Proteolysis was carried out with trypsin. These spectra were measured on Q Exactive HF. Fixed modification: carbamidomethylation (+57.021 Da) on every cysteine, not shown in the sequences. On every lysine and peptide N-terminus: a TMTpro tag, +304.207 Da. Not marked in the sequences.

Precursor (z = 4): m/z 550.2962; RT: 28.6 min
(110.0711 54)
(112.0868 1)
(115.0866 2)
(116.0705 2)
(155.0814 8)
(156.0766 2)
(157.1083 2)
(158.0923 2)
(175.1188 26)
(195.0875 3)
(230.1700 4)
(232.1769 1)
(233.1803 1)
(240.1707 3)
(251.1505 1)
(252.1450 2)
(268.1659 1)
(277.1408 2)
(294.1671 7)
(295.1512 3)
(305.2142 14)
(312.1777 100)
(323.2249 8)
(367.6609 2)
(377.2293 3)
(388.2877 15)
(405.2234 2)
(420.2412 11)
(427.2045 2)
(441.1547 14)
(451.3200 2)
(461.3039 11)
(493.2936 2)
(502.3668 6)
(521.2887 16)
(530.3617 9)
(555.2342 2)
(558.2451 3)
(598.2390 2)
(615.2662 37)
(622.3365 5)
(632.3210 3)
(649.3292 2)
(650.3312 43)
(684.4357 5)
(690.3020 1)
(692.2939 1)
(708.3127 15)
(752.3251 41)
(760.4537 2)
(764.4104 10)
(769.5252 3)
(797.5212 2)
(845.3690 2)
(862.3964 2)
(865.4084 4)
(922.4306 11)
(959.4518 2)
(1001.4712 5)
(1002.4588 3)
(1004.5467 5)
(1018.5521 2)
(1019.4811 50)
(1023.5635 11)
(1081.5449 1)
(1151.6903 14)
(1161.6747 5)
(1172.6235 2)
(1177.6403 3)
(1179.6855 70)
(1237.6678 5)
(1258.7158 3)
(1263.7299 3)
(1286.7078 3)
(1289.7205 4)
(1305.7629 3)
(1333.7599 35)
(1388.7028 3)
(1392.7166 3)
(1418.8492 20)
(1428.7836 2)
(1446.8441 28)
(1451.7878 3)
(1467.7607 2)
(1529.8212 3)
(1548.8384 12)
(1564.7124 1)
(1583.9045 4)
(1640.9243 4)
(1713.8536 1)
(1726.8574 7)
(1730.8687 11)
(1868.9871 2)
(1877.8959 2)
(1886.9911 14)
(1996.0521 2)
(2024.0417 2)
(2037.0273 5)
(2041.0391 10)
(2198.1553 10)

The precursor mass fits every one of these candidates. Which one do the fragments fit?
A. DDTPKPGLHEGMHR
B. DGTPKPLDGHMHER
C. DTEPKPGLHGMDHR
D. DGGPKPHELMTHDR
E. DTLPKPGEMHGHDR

C, peptide DTEPKPGLHGMDHR. Per candidate, the matched b and y ions number 5 for A, 3 for B, 21 for C, 4 for D and 8 for E.

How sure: 99%
Fragment annotation:
imm H 110.0711
imm R-NH3 112.0868
internal-PG 155.0814
y1-H2O 157.1083
y1-NH3 158.0923
y1 175.1188
internal-HG 195.0875
internal-LH 251.1505
internal-PGL 268.1659
y2-H2O 294.1671
y2-NH3 295.1512
tag ion 305.2142
y2 312.1777
y6-H2O++ 367.6609
internal-PGLH 405.2234
b1 420.2412
y3 427.2045
internal-HGMD 441.1547
a2 493.2936
internal-PK-CO 502.3668
b2 521.2887
internal-PK 530.3617
y4 558.2451
y5-NH3 598.2390
y5 615.2662
a3 622.3365
b3-H2O 632.3210
b3 650.3312
internal-PKPG 684.4357
y6 752.3251
internal-TEPK 760.4537
internal-PKPGL 797.5212
y7 865.4084
y8 922.4306
y9-H2O 1001.4712
y9-NH3 1002.4588
y9 1019.4811
a5 1151.6903
b5-H2O 1161.6747
b5 1179.6855
a7 1305.7629
b7 1333.7599
a8 1418.8492
b8 1446.8441
y10 1451.7878
y11 1548.8384
b9 1583.9045
b10 1640.9243
b12-H2O 1868.9871
b12 1886.9911
a13 1996.0521
b13 2024.0417
precursor 2198.1553